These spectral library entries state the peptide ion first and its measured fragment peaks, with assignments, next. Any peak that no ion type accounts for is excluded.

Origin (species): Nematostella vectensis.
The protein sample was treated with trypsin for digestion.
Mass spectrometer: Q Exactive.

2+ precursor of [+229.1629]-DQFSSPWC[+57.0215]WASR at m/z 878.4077
(112.087, 8) [Imm-R-17]
(120.081, 12) [Imm-F]
(133.043, 10) [Imm-C(cam)]
(158.092, 11) [y1-17]
(159.091, 23) [Imm-W]
(175.118, 39) [y1]
(230.169, 100) [cleaved tag]
(345.196, 34) [b1]
(473.254, 19) [b2]
(592.326, 8) [a3]
(620.322, 10) [b3]
(707.352, 12) [b4]
(794.385, 18) [b5]
(962.422, 10) [y7]
(1136.492, 8) [y9]
(1411.608, 9) [y11]
Assignment confidence: very high

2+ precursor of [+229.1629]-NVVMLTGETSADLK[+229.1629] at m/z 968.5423
(230.169, 99) [cleaved tag]
(316.217, 10) [a1]
(344.212, 64) [b1]
(358.264, 13) [y1-18]
(376.274, 54) [y1]
(415.285, 38) [a2]
(443.280, 83) [b2]
(489.358, 100) [y2]
(514.353, 9) [a3]
(542.348, 81) [b3]
(604.385, 17) [y3]
(673.387, 73) [b4]
(675.421, 12) [y4]
(762.453, 16) [y5]
(786.471, 41) [b5]
(863.500, 21) [y6]
(887.518, 22) [b6]
(1049.564, 31) [y8]
(1073.584, 13) [b8]
(1150.611, 36) [y9]
(1263.695, 23) [y10]
(1394.735, 32) [y11]
(1447.726, 21) [b12]
(1493.804, 19) [y12]
Assignment confidence: very high

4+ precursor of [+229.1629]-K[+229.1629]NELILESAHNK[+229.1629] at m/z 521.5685
(102.055, 5) [Imm-E]
(110.071, 100) [Imm-H]
(181.107, 2) [int(AH-28)]
(209.102, 3) [int(AH)]
(230.169, 34) [cleaved tag]
(252.108, 3) [int(HN)]
(376.274, 24) [y1]
(490.317, 50) [y2]
(559.431, 5) [a1]
(587.426, 4) [b1]
(610.347, 3) [y3-17]
(627.375, 26) [y3]
(698.411, 4) [y4]
(785.442, 7) [y5]
(802.516, 3) [a3]
(830.510, 19) [b3]
(915.599, 6) [a4]
(943.594, 32) [b4]
(1027.568, 2) [y7]
(1028.683, 7) [a5]
(1056.677, 43) [b5]
(1169.761, 24) [b6]
(1270.808, 3) [a7]
(1298.803, 25) [b7]
(1367.824, 19) [b8-18]
(1385.833, 18) [b8]
(1438.861, 8) [b9-18]
(1456.871, 4) [b9]
Assignment confidence: very high

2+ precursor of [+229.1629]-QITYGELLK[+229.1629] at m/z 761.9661
(136.075, 18) [Imm-Y]
(230.169, 100) [cleaved tag]
(330.232, 19) [a1]
(358.227, 60) [b1]
(376.274, 66) [y1]
(443.317, 8) [a2]
(471.311, 28) [b2]
(489.358, 27) [y2]
(572.358, 21) [b3]
(602.442, 17) [y3]
(717.409, 5) [b4-18]
(731.485, 6) [y4]
(735.422, 10) [b4]
(788.504, 23) [y5]
(792.444, 7) [b5]
(921.484, 27) [b6]
(951.567, 19) [y6]
(1034.569, 18) [b7]
(1052.615, 30) [y7]
(1147.652, 11) [b8]
(1165.698, 20) [y8]
Assignment confidence: very high